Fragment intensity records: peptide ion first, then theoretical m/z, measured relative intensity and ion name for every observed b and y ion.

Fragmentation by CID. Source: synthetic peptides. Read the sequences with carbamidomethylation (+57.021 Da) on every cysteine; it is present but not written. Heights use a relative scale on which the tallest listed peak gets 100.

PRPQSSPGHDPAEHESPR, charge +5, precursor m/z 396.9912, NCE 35
<pre>
127.584 = 1 b2(2+);
136.589 = 1 y2(2+);
175.119 = 3 y1;
176.111 = 1 b3(2+);
180.106 = 1 y3(2+);
209.107 = 1 y5(3+);
240.140 = 3 b4(2+);
244.627 = 1 y4(2+);
252.121 = 1 y6(3+);
254.161 = 22 b2;
272.172 = 5 y2;
275.800 = 2 y7(3+);
283.656 = 5 b5(2+);
308.151 = 12 y8(3+);
313.156 = 8 y5(2+);
315.495 = 23 b9(3+);
327.172 = 10 b6(2+);
346.493 = 5 y9(3+);
351.214 = 1 b3;
353.837 = 100 b10(3+);
359.204 = 15 y3;
375.698 = 5 b7(2+);
377.678 = 7 y6(2+);
386.188 = 15 b11(3+);
392.179 = 1 y10(3+);
404.209 = 13 b8(2+);
409.867 = 3 b12(3+);
411.187 = 2 y11(3+);
413.196 = 7 y7(2+);
443.537 = 42 y12(3+);
452.881 = 20 b13(3+);
461.723 = 99 y8(2+);
472.548 = 15 y13(3+);
472.738 = 15 b9(2+);
479.272 = 6 b4;
488.246 = 15 y4;
498.568 = 4 b14(3+);
501.559 = 7 y14(3+);
519.236 = 28 y9(2+);
530.252 = 8 b10(2+);
541.582 = 1 b15(3+);
544.245 = 1 y15(3+);
566.305 = 2 b5;
570.592 = 1 b16(3+);
576.596 = 5 y16(3+);
578.778 = 1 b11(2+);
587.765 = 3 y10(2+);
602.943 = 1 b17(3+);
614.297 = 5 b12(2+);
616.276 = 2 y11(2+);
625.305 = 3 y5;
628.630 = 1 y17(3+);
653.337 = 2 b6;
664.803 = 2 y12(2+);
678.818 = 5 b13(2+);
747.348 = 1 b14(2+);
750.389 = 1 b7;
751.835 = 1 y14(2+);
754.348 = 2 y6;
807.411 = 1 b8;
815.864 = 1 y15(2+);
825.385 = 1 y7;
864.390 = 1 y16(2+);
903.911 = 1 b17(2+);
922.438 = 1 y8;
944.470 = 1 b9;
1037.465 = 1 y9;
1059.497 = 1 b10
</pre>

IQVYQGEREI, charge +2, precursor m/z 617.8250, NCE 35
<pre>
242.150 = 81 b2;
261.145 = 19 y2;
302.158 = 3 y5(2+);
341.218 = 44 b3;
417.246 = 23 y3;
497.254 = 4 y8(2+);
504.282 = 35 b4;
546.288 = 9 y4;
552.278 = 100 b9(2+);
561.283 = 29 y9(2+);
603.310 = 57 y5;
632.340 = 11 b5;
689.362 = 1 b6;
731.368 = 30 y6;
818.404 = 15 b7;
894.432 = 77 y7;
974.505 = 16 b8;
993.500 = 96 y8;
1103.548 = 6 b9;
1121.559 = 2 y9
</pre>

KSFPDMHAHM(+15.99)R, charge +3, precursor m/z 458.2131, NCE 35
<pre>
175.119 = 3 y1;
182.105 = 1 b3(2+);
216.134 = 2 b2;
230.110 = 1 y3(2+);
265.629 = 1 y4(2+);
288.145 = 1 b5(2+);
322.154 = 3 y2;
334.158 = 6 y5(2+);
353.665 = 1 b6(2+);
363.203 = 3 b3;
399.679 = 100 y6(2+);
422.195 = 9 b7(2+);
457.192 = 1 y7(2+);
459.213 = 1 y3;
460.255 = 1 b4;
505.718 = 14 y8(2+);
526.243 = 1 b9(2+);
530.250 = 10 y4;
575.282 = 29 b5;
579.253 = 25 y9(2+);
599.760 = 4 b10(2+);
622.769 = 80 y10(2+);
667.309 = 2 y5;
706.323 = 2 b6;
798.350 = 1 y6;
843.382 = 1 b7;
913.377 = 1 y7;
914.419 = 1 b8;
1010.430 = 1 y8
</pre>

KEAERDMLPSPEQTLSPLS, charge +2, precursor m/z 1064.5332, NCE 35
<pre>
316.187 = 3 y3;
329.182 = 1 b3;
403.219 = 4 y4;
458.225 = 1 b4;
516.303 = 1 y5;
579.285 = 1 b10(2+);
614.326 = 3 b5;
617.350 = 1 y6;
692.332 = 1 b12(2+);
729.353 = 13 b6;
745.409 = 3 y7;
756.362 = 1 b13(2+);
806.885 = 4 b14(2+);
860.393 = 14 b7;
863.427 = 23 b15(2+);
874.452 = 1 y8;
900.446 = 2 y16(2+);
906.943 = 62 b16(2+);
935.964 = 1 y17(2+);
955.470 = 9 b17(2+);
971.504 = 16 y9;
973.477 = 100 b8;
1000.486 = 1 y18(2+);
1012.012 = 59 b18(2+);
1058.536 = 1 y10;
1070.530 = 2 b9;
1155.589 = 59 y11;
1157.562 = 22 b10;
1254.615 = 1 b11;
1268.673 = 9 y12;
1383.657 = 9 b12;
1399.714 = 5 y13;
1511.716 = 6 b13;
1514.741 = 1 y14;
1612.764 = 2 b14;
1670.842 = 2 y15;
1725.848 = 7 b15;
1799.884 = 1 y16;
1812.880 = 6 b16;
1870.922 = 1 y17;
1999.964 = 1 y18
</pre>

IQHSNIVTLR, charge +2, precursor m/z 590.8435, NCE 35
<pre>
175.119 = 1 y1;
242.150 = 6 b2;
288.203 = 1 y2;
290.646 = 1 b5(2+);
301.205 = 1 y5(2+);
347.188 = 1 b6(2+);
358.227 = 1 y6(2+);
379.209 = 9 b3;
389.251 = 8 y3;
447.246 = 1 b8(2+);
466.241 = 3 b4;
470.272 = 100 y8(2+);
488.319 = 8 y4;
534.301 = 5 y9(2+);
580.284 = 2 b5;
601.403 = 3 y5;
693.368 = 5 b6;
715.446 = 10 y6;
792.436 = 5 b7;
802.478 = 27 y7;
893.484 = 1 b8;
939.537 = 43 y8;
1006.568 = 2 b9;
1067.596 = 1 y9
</pre>

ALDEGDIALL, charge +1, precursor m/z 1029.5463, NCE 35
<pre>
300.155 = 1 b3;
316.223 = 1 y3;
429.198 = 1 b4;
429.307 = 1 y4;
486.219 = 4 b5;
544.334 = 1 y5;
601.246 = 8 b6;
601.356 = 8 y6;
714.330 = 28 b7;
730.398 = 3 y7;
785.368 = 48 b8;
845.425 = 3 y8;
898.452 = 100 b9;
958.509 = 1 y9
</pre>